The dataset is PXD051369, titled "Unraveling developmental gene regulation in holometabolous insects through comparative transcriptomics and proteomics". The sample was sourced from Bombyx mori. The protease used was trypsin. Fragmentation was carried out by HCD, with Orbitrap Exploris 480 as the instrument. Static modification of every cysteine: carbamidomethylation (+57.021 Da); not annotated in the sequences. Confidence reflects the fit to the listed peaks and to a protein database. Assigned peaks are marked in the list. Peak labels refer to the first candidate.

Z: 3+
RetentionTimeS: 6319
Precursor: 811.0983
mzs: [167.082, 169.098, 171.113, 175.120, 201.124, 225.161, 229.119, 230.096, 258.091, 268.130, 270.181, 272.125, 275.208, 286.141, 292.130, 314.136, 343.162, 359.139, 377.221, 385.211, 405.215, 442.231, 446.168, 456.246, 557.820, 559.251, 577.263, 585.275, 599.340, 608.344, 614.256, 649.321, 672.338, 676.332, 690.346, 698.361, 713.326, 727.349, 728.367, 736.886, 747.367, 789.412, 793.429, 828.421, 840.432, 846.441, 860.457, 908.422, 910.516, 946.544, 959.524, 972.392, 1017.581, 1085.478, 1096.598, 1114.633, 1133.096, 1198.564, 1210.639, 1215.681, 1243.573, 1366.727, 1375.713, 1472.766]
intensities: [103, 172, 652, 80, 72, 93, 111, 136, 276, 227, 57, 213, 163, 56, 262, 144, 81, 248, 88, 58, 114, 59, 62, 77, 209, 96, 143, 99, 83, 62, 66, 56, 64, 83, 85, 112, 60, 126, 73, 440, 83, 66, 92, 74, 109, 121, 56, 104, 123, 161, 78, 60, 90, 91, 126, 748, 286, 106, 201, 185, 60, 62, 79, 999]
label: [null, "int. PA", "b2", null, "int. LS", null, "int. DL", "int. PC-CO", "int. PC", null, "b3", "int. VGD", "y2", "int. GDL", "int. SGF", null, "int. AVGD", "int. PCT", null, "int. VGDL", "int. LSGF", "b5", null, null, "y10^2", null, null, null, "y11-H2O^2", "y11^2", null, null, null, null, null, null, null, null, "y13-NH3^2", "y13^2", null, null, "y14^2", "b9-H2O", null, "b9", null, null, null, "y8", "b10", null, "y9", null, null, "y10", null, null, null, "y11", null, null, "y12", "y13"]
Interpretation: VAVGDLSGFIPCTPAGCVELIKK - high, 99%
Mods: only the fixed ones; Chemical formula: C108H179N27O32S2